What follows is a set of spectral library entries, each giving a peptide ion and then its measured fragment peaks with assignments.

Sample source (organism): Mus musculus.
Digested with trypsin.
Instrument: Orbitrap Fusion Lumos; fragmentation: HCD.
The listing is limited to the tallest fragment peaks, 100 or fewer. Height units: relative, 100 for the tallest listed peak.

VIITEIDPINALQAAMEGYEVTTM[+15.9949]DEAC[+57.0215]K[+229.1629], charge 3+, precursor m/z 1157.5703
#1 136.076   25 [Y immonium]
#2 178.203   16
#3 183.149   18 [internal PI-28]
#4 185.165   68 [a2]
#5 186.087   7 [internal NA]
#6 193.097   15 [internal GY-28]
#7 197.129   18 [internal IT-18]
#8 200.103   10 [internal QA]
#9 201.124   7 [internal VT]
#10 203.103   10 [internal TT]
#11 211.144   11 [internal PI]
#12 213.087   9 [internal DP]
#13 213.160   87 [b2]
#14 215.139   16 [internal IT]
#15 221.092   9 [internal GY]
#16 229.118   7 [internal ID]
#17 230.170   38 [whole tag]
#18 231.098   36 [internal TE]
#19 242.150   10 [internal LQ]
#20 261.091   13 [internal ME]
#21 271.140   9 [internal QAA]
#22 281.223   7
#23 293.114   14 [internal YE]
#24 299.172   16 [internal INA]
#25 310.213   10
#26 312.156   14 [internal EVT-18]
#27 313.188   11 [internal ALQ]
#28 318.112   14 [internal MEG]
#29 325.188   40 [internal PIN]
#30 326.172   38 [internal IDP]
#31 326.244   25 [b3]
#32 330.166   11 [internal EVT]
#33 332.126   7 [internal AME]
#34 344.182   30 [internal ITE]
#35 350.135   15 [internal EGY]
#36 376.276   69 [y1]
#37 396.225   52 [internal PINA]
#38 409.282   21 [b4-18]
#39 425.240   25
#40 427.292   19 [b4]
#41 439.256   9 [internal IDPI]
#42 440.215   14 [internal DPIN]
#43 441.198   7
#44 443.251   27
#45 457.266   17 [internal IITE]
#46 459.209   22 [internal TEID]
#47 464.287   8
#48 481.314   9
#49 498.268   7
#50 509.309   23 [internal PINAL]
#51 511.252   31
#52 528.340   7 [a5]
#53 536.307   100 [y2]
#54 538.324   38 [b5-18]
#55 554.283   7
#56 556.335   38 [b5]
#57 569.305   7
#58 572.293   17
#59 590.335   11
#60 607.311   7
#61 607.344   98 [y3]
#62 620.341   7
#63 624.336   29
#64 637.368   22 [internal PINALQ]
#65 661.355   7
#66 669.419   16 [b6]
#67 691.378   8
#68 708.405   17
#69 718.376   20 [y4-18]
#70 735.371   11
#71 736.387   95 [y4]
#72 752.394   11
#73 753.384   6
#74 779.442   11
#75 784.446   21 [b7]
#76 806.406   6
#77 823.432   15
#78 851.414   84 [y5]
#79 854.426   13
#80 894.468   10
#81 908.435   22
#82 934.451   55 [y6-64]
#83 967.510   15
#84 992.458   6
#85 998.449   23 [y6]
#86 1035.498   66 [y7-64]
#87 1099.497   27 [y7]
#88 1118.536   7
#89 1136.546   99 [y8-64]
#90 1179.663   22 [b11]
#91 1200.544   43 [y8]
#92 1235.615   41 [y9-64]
#93 1299.614   16 [y9]
#94 1346.647   7
#95 1364.657   25 [y10-64]
#96 1428.655   9 [y10]
#97 1527.720   7 [y11-64]
#98 1584.743   21 [y12-64]
#99 1648.741   8 [y12]
#100 1713.784   8 [y13-64]
Probability correct: 99%

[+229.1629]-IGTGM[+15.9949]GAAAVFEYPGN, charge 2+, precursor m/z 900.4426
#1 120.081   25 [F immonium]
#2 133.061   9 [y1]
#3 136.076   22 [Y immonium]
#4 141.102   4
#5 148.008   3
#6 155.081   37
#7 169.097   3
#8 172.108   3
#9 173.056   8 [y2-17]
#10 173.092   4
#11 173.150   3
#12 175.119   5
#13 178.198   7
#14 178.205   19
#15 182.092   4
#16 190.082   18 [y2]
#17 200.103   7 [internal GAA]
#18 201.123   3
#19 219.149   5
#20 230.170   41 [whole tag]
#21 233.129   6
#22 247.144   3
#23 249.124   4
#24 261.124   4
#25 269.125   5 [y3-18]
#26 270.109   13 [y3-17]
#27 277.119   11
#28 287.135   100 [y3]
#29 301.244   5
#30 315.260   16 [a1]
#31 318.145   3 [internal YPG]
#32 329.161   3
#33 329.239   3
#34 343.255   11 [b1]
#35 347.172   8
#36 353.195   6
#37 375.273   3
#38 376.276   23
#39 381.705   18
#40 400.276   7 [b2]
#41 417.223   30
#42 433.173   3 [y4-17]
#43 450.199   10 [y4]
#44 452.742   15
#45 453.244   17
#46 473.330   3 [a3]
#47 488.261   8
#48 501.324   7 [b3]
#49 504.770   6
#50 558.346   5 [b4]
#51 562.355   4
#52 619.377   14
#53 641.382   4 [b5-64]
#54 690.413   5
#55 698.405   4 [b6-64]
#56 699.408   6
#57 705.383   4 [b5]
#58 741.447   6
#59 762.403   17 [b6]
#60 769.442   16 [b7-64]
#61 787.467   26
#62 805.443   6 [a7]
#63 812.484   3
#64 833.440   19 [b7]
#65 840.479   22 [b8-64]
#66 876.485   3 [a8]
#67 883.519   5
#68 904.476   21 [b8]
#69 911.516   35 [b9-64]
#70 947.518   4 [a9]
#71 948.520   4 [a9+i]
#72 975.514   41 [b9]
#73 978.497   4
#74 979.502   4
#75 982.590   5
#76 1010.585   23 [b10-64]
#77 1011.587   27 [b10-64+i]
#78 1046.591   3 [a10]
#79 1074.583   19 [b10]
#80 1075.586   26
#81 1094.529   3
#82 1104.647   4
#83 1129.655   3
#84 1130.659   6
#85 1157.654   10 [b11-64]
#86 1158.654   19
#87 1221.654   5 [b11]
#88 1222.654   7 [b11+i]
#89 1258.699   5
#90 1259.702   11
#91 1286.693   16 [b12-64]
#92 1287.700   33
#93 1323.704   5
#94 1350.692   7 [b12]
#95 1351.696   16
#96 1422.769   11
#97 1450.760   5
#98 1472.761   3
#99 1486.772   3
#100 1514.761   3
Probability correct: 99%

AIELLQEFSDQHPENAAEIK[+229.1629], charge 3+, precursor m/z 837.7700
#1 120.081   7 [F immonium]
#2 122.290   3
#3 136.076   8
#4 157.134   49 [a2]
#5 166.053   10
#6 178.201   28
#7 185.128   45 [b2]
#8 197.128   5
#9 199.181   3
#10 213.087   3
#11 215.139   11 [internal IE-28]
#12 221.103   5
#13 225.098   6
#14 225.124   2 [internal IE-18]
#15 227.103   5 [internal PE]
#16 230.113   2 [internal QE-28]
#17 230.170   12 [whole tag]
#18 235.119   9 [internal HP]
#19 242.150   6 [internal LQ]
#20 243.134   16 [internal IE]
#21 244.093   3 [internal DQ]
#22 248.114   3
#23 249.099   5
#24 258.109   5 [internal QE]
#25 290.161   4
#26 296.160   2 [b3-18]
#27 298.213   4
#28 314.171   44 [b3]
#29 326.171   3
#30 338.182   3
#31 338.207   3 [internal IEL-18]
#32 341.145   5 [internal PEN]
#33 346.151   2
#34 356.218   7 [internal IEL]
#35 367.162   2
#36 371.193   4 [internal LQE]
#37 376.151   6
#38 376.276   40 [y1]
#39 381.152   3 [internal DQH]
#40 382.234   4
#41 399.260   4 [a4]
#42 412.182   3 [internal PENA]
#43 427.255   15 [b4]
#44 440.189   4
#45 475.345   3
#46 489.360   20 [y2]
#47 550.263   5
#48 550.810   3 [y8^2]
#49 572.197   2
#50 587.257   5
#51 589.227   4
#52 595.234   2
#53 600.392   3 [y3-18]
#54 610.336   8 [y9-18^2]
#55 612.262   5 [internal PENAAE]
#56 615.252   4
#57 618.403   15 [y3]
#58 619.340   5 [y9^2]
#59 640.331   2
#60 661.342   2
#61 663.346   6
#62 674.365   3 [y10-18^2]
#63 689.440   16 [y4]
#64 716.299   3
#65 731.352   2
#66 731.602   4
#67 741.383   3
#68 744.296   4
#69 760.477   11 [y5]
#70 784.400   5 [y12^2]
#71 827.334   5
#72 848.430   3
#73 855.326   5
#74 858.436   5
#75 860.505   3
#76 872.349   2
#77 874.518   13 [y6]
#78 912.457   5
#79 913.952   4
#80 922.955   7
#81 977.980   3 [y15-17^2]
#82 978.472   6
#83 981.380   2
#84 985.553   4 [y7-18]
#85 1003.562   8 [y7]
#86 1038.485   3
#87 1043.016   3
#88 1043.526   7
#89 1082.607   3 [y8-18]
#90 1083.598   6 [y8-17]
#91 1100.068   3
#92 1100.520   2
#93 1100.614   100 [y8]
#94 1100.708   3
#95 1237.674   5 [y9]
#96 1238.676   5 [y9+i]
#97 1348.708   3 [y10-17]
#98 1481.757   2
#99 1573.739   2
#100 1708.905   2
Probability correct: 99%

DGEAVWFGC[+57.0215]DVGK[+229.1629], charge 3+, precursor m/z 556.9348
#1 120.081   8 [F immonium]
#2 132.081   1
#3 133.043   4 [C(cam) immonium]
#4 143.118   1 [internal AV-28]
#5 145.061   3 [a2]
#6 159.092   8 [W immonium]
#7 170.060   3
#8 171.113   1 [internal AV]
#9 173.056   6 [b2]
#10 178.202   7
#11 185.056   1
#12 187.071   3 [internal GE]
#13 187.086   2
#14 187.108   3
#15 201.033   1
#16 201.087   7 [internal EA]
#17 205.097   2 [internal FG]
#18 218.059   2 [internal GC[+57.0215]]
#19 219.174   12
#20 227.103   1
#21 230.059   1
#22 230.170   6 [whole tag]
#23 234.128   3
#24 242.077   5
#25 244.112   2
#26 258.109   5 [internal GEA]
#27 258.160   1 [internal VW-28]
#28 261.139   2
#29 274.103   2 [a3]
#30 276.065   4 [internal C[+57.0215]D]
#31 284.088   4 [b3-18]
#32 286.155   3 [internal VW]
#33 289.134   7
#34 302.098   20 [b3]
#35 306.160   9 [internal WF-28]
#36 309.119   2
#37 317.129   2
#38 327.130   2
#39 333.086   6 [internal GC[+57.0215]D]
#40 334.155   3 [internal WF]
#41 346.155   2
#42 355.125   4 [b4-18]
#43 356.145   3
#44 357.192   1 [internal AVW]
#45 365.128   3 [internal FGC[+57.0215]]
#46 373.135   17 [b4]
#47 374.150   2
#48 376.276   12 [y1]
#49 389.146   2
#50 391.177   3 [internal WFG]
#51 426.199   1
#52 427.183   3
#53 432.295   2
#54 433.297   100 [y2]
#55 443.156   1
#56 444.209   2 [a5]
#57 454.193   1 [b5-18]
#58 472.204   4 [b5]
#59 475.182   1
#60 480.155   5 [internal FGC[+57.0215]D]
#61 506.272   1
#62 514.193   2
#63 527.775   2
#64 532.366   23 [y3]
#65 629.382   1 [y4-18]
#66 630.288   1 [a6]
#67 647.392   19 [y4]
#68 649.207   4
#69 658.283   3 [b6]
#70 666.234   2
#71 677.828   1
#72 726.354   9
#73 805.350   1 [b7]
#74 807.422   4 [y5]
#75 808.414   1
#76 846.433   1 [y6-18]
#77 864.444   16 [y6]
#78 1011.511   6 [y7]
#79 1249.593   1
Probability correct: 99%